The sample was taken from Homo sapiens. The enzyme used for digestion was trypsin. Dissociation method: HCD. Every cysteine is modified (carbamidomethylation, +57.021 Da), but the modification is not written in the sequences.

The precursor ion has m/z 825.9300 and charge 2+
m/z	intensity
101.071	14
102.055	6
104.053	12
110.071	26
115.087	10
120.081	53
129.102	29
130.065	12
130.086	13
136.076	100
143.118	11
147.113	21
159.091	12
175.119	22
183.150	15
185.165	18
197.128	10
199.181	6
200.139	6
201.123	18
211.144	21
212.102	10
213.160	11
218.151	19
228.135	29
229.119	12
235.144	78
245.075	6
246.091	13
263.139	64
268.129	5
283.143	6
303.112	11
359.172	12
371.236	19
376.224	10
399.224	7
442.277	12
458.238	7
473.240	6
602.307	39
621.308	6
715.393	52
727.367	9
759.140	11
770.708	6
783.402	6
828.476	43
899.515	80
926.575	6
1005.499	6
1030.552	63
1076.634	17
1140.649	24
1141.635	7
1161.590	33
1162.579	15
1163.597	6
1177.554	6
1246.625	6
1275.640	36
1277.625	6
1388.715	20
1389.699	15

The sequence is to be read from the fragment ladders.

The precursor sits at m/z 825.9300 with charge 2+, so the neutral mass is 1649.845 Da.

y series, C-terminal end first, starting from the mass of water plus a proton (19.018):
y1 175.119: +156.101 = R
y3 371.236: +196.117 = a gap that fits P + V (order open)
y4 442.277: +71.041 = A
y5 602.307: +160.030 = C(+57.02)
y6 715.393: +113.086 = L/I
y7 828.476: +113.083 = L/I
y8 899.515: +71.039 = A
y9 1030.552: +131.037 = M
y10 1161.590: +131.038 = M
y11 1275.640: +114.050 = N
y12 1388.715: +113.075 = L/I
Taking the last y ion from MH+ leaves 262.14 = a gap that fits V + Y (order open)

The b series goes from the N-terminus, and its starting value is a proton (1.007):
b2 263.139: +262.132 = a gap that fits V + Y (order open)
b3 376.224: +113.085 = L/I
b5 621.308: +245.084 = a gap that fits M + N (order open)

From these steps alone: [gap 262.132]LNMMALLCA[gap 196.117]R. Any L could be I.

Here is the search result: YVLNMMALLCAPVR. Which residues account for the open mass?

Gap 262.132 -> YV (262.132)
Gap 196.117 -> PV (196.121)
The whole peptide comes to 1649.846 Da, against 1649.845 measured.

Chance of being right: 99%
Fragment ions: {"175.119": "y1", "371.236": "y3", "442.277": "y4", "602.307": "y5", "715.393": "y6", "828.476": "y7", "899.515": "y8", "1030.552": "y9", "1161.590": "y10", "1275.640": "y11", "1388.715": "y12", "263.139": "b2", "376.224": "b3", "621.308": "b5", "473.240": "b4-NH3", "235.144": "a2", "185.165": "VL-CO internal", "197.128": "PV internal", "200.139": "LN-CO internal", "213.160": "VL internal", "228.135": "LN internal", "246.091": "NM internal", "359.172": "LNM internal", "104.053": "imm. M", "136.076": "imm. Y"}